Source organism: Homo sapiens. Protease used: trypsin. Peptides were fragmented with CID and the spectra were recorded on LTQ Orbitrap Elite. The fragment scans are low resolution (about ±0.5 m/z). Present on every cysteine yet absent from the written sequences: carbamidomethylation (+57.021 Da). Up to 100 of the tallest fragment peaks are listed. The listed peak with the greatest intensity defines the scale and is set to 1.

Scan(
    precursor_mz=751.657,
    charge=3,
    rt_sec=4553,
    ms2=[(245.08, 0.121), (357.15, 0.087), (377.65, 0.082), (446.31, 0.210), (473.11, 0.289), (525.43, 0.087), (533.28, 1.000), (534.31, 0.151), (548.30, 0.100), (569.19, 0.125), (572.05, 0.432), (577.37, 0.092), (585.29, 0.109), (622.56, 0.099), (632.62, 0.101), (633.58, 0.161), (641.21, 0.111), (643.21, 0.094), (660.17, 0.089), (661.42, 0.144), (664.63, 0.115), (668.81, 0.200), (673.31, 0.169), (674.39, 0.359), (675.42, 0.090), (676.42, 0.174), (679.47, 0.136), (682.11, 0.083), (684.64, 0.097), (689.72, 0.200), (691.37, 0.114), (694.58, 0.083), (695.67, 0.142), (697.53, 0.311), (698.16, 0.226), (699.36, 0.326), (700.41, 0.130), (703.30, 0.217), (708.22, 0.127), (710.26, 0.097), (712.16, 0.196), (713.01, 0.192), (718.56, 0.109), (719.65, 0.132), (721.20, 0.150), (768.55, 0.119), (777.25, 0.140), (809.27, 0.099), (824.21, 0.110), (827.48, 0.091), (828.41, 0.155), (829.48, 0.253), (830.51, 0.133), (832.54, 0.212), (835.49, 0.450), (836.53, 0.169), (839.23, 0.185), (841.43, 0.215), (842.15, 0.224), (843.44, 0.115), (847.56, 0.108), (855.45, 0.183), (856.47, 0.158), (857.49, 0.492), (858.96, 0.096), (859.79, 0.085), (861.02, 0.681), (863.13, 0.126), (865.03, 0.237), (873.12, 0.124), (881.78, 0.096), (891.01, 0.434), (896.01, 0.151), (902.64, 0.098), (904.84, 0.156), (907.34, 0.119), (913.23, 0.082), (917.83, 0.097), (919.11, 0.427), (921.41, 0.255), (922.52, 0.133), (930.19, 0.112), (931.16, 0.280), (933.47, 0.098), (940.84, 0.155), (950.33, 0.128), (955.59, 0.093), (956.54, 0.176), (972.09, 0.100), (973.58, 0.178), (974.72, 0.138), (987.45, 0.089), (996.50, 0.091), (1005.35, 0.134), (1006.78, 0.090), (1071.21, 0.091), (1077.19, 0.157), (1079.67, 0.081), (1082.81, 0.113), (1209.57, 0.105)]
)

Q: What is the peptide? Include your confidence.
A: DEEVVQCLSDGWSSQPTCR, 0.99

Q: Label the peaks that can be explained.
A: 533.28 y4 | 861.02 b15^2 | 835.49 y7 | 891.01 y15^2 | 572.05 b5 | 697.53 y12^2 | 473.11 b4 | 841.43 y14^2 | 836.53 y7 13C | 534.31 y4 13C | 661.42 y5 | 777.25 y13^2 | 245.08 b2

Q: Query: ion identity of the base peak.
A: The peak at m/z 533.28 is y4: the last 4 residues (PTCR), charge 1+.

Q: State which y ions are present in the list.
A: y4, y5, y7, y12, y13, y14 and y15.

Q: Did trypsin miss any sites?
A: Count: 0.

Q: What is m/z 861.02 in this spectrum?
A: At m/z 861.02: b15^2, corresponding to the first 15 residues (DEEVVQCLSDGWSSQ), charge 2+.